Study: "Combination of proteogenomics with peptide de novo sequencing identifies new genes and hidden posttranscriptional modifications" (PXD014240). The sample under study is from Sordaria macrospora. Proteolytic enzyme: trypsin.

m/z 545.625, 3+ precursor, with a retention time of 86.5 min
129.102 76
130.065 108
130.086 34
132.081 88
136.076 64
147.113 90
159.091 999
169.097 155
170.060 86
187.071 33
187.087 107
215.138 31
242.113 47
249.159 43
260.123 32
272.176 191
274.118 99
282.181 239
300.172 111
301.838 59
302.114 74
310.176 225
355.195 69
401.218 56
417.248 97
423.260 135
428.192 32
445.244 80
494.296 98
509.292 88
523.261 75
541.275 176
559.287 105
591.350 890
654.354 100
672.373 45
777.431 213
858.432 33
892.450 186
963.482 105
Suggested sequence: WLTGTIADWPALYK
P(correct): 0.99
Molecular formula: C80H115N17O20
Monoisotopic mass: 1633.8504 Da
Bonds covered: 11 of 13
Protein: S-adenosyl-L-methionine-dependent methyltransferase (SMACR_09871, A0A8S8Z953)
Organism: Sordaria macrospora
Residues whose order the peaks leave open: W1-L2, G4-T5
Ion assignments:
y1-H2O: 129.102
y1-NH3: 130.086
imm(Y): 136.076
y1: 147.113
imm(W): 159.091
PA internal: 169.097
AD internal: 187.071
LT internal: 215.138
TGT-H2O internal: 242.113
TGT internal: 260.123
a2: 272.176
DW-CO internal: 274.118
PAL internal: 282.181
b2: 300.172
DW internal: 302.114
y2: 310.176
b3: 401.218
y3: 423.260
PALY internal: 445.244
y4: 494.296
b5-H2O: 541.275
b5: 559.287
y5: 591.350
b6-H2O: 654.354
b6: 672.373
y6: 777.431
b8: 858.432
y7: 892.450
y8: 963.482